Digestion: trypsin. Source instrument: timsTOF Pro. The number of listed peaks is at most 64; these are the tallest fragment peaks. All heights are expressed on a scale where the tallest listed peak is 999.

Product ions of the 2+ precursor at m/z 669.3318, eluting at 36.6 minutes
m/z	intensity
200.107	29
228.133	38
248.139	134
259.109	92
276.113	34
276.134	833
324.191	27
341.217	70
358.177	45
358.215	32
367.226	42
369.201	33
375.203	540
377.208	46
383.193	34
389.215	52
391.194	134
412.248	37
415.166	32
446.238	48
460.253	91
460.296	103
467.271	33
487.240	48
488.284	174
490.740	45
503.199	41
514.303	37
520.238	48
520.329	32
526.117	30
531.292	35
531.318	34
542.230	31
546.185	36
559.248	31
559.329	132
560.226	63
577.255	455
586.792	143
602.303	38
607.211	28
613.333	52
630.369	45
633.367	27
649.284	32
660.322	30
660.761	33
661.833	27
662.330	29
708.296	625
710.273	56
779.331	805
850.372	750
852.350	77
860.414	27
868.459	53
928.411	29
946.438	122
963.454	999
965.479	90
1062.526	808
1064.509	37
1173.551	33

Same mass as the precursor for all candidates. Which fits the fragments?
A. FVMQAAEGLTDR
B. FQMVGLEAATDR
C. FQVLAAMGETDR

C, peptide FQVLAAMGETDR.

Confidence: high
Fragment matches:
391.194	y3
520.238	y4
577.255	y5
708.296	y6
779.331	y7
850.372	y8
963.454	y9
1062.526	y10
276.134	b2
375.203	b3
488.284	b4
559.329	b5
630.369	b6
559.248	y5-H2O
560.226	y5-NH3
946.438	y9-NH3
1173.551	y11-NH3
586.792	y11-H2O^2+
259.109	b2-NH3
358.177	b3-NH3
613.333	b6-NH3
248.139	a2
660.322	p-H2O^2+
228.133	int(QV)
341.217	int(QVL)